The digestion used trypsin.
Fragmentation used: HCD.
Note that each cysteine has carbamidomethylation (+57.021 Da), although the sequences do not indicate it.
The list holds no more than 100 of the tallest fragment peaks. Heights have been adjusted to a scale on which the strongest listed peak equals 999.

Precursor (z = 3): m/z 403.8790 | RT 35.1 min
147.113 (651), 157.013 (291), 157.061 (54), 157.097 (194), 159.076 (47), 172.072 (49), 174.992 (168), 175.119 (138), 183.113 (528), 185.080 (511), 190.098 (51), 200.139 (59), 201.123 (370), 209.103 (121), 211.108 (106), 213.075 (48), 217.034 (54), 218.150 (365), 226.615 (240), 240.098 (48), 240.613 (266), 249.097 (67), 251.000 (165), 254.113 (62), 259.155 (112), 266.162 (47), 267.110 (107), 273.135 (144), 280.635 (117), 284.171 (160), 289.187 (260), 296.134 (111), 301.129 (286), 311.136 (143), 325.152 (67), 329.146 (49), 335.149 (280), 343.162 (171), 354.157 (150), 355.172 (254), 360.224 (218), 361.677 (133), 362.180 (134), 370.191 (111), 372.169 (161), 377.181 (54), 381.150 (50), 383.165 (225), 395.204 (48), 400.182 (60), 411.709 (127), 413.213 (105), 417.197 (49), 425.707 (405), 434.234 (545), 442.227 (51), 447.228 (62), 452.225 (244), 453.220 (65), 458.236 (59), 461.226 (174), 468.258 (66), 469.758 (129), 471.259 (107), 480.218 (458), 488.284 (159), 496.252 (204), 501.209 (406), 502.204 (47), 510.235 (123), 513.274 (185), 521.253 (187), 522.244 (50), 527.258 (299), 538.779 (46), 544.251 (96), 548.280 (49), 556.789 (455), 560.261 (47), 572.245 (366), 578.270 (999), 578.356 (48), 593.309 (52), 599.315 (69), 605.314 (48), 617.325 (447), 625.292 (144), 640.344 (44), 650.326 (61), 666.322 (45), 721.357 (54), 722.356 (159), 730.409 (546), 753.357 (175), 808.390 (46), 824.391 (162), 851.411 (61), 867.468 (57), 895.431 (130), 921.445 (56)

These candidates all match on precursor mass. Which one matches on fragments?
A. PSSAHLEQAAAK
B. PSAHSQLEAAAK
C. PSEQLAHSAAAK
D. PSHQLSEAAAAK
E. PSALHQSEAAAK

Answer A: PSSAHLEQAAAK. Matched b and y ions stand at 20 for A, 13 for B, 9 for C, 10 for D and 10 for E.

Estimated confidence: very strong, 99%
Labelled peaks: 147.11 y1; 157.10 a2; 159.08 int. SA; 200.14 y2-H2O; 201.12 y2-NH3; 209.10 int. AH; 218.15 y2; 240.61 b5^2; 254.11 b3-H2O; 289.19 y3; 296.13 int. SAH; 311.14 int. EQA-H2O; 325.15 b4-H2O; 329.15 int. EQA; 343.16 b4; 360.22 y4; 361.68 b7^2; 383.17 int. SSAH; 400.18 int. EQAA; 417.20 b8-NH3^2; 425.71 b8^2; 434.23 y8^2; 442.23 int. LEQA; 452.23 b9-H2O^2; 461.23 b9^2; 469.76 y9^2; 471.26 y5-NH3; 480.22 b5; 488.28 y5; 513.27 y10^2; 548.28 y11-NH3^2; 556.79 y11^2; 593.31 b6; 599.32 y6-H2O; 605.31 p^2; 617.33 y6; 730.41 y7; 867.47 y8; 921.45 b9